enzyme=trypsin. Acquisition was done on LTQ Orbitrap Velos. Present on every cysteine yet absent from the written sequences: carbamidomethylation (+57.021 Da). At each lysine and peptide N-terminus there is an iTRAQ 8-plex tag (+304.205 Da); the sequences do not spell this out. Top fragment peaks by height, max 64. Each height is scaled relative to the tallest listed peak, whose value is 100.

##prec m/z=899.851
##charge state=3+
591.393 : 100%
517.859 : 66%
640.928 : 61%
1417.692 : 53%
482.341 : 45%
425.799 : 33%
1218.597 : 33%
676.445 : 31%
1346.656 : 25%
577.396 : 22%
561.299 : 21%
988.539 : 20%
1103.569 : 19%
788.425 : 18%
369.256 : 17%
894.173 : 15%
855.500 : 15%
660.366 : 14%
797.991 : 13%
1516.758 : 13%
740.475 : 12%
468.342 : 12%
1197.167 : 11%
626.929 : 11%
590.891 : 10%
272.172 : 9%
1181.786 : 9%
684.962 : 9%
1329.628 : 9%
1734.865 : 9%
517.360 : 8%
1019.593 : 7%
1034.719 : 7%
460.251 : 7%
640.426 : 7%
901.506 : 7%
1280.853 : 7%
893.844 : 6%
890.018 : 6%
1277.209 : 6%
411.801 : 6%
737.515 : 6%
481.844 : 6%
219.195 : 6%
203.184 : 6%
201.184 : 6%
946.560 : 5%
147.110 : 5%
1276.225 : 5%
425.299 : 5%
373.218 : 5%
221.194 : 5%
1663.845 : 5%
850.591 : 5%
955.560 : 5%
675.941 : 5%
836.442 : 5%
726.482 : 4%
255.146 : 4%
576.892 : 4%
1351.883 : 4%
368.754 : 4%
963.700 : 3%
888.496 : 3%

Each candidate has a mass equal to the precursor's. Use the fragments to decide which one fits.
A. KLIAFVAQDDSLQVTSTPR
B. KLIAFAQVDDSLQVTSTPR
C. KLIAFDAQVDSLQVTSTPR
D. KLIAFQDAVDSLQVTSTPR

KLIAFVAQDDSLQVTSTPR, choice A. Count of matched b and y ions: 33 for A, 28 for B, 26 for C and 26 for D.

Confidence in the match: 99%
Assigned peaks: {"b5++": 591.393, "b4++": 517.859, "b6++": 640.928, "y13": 1417.692, "b3++": 482.341, "b2++": 425.799, "y11": 1218.597, "b7++": 676.445, "y12": 1346.656, "y5": 561.299, "y9": 988.539, "y10": 1103.569, "y7": 788.425, "b1++": 369.256, "prec-NH3+++": 894.173, "b10++": 855.500, "y6": 660.366, "b9++": 797.991, "y14": 1516.758, "b8++": 740.475, "y2": 272.172, "b5": 1181.786, "y12-NH3": 1329.628, "y16": 1734.865, "b13++": 1019.593, "b4": 1034.719, "y4": 460.251, "y8": 901.506, "b6": 1280.853, "prec-H2O+++": 893.844, "b11-H2O++": 890.018, "b1": 737.515, "b12-H2O++": 946.560, "y3": 373.218, "y15": 1663.845, "b2": 850.591, "b12++": 955.560, "y2-NH3": 255.146, "b7": 1351.883}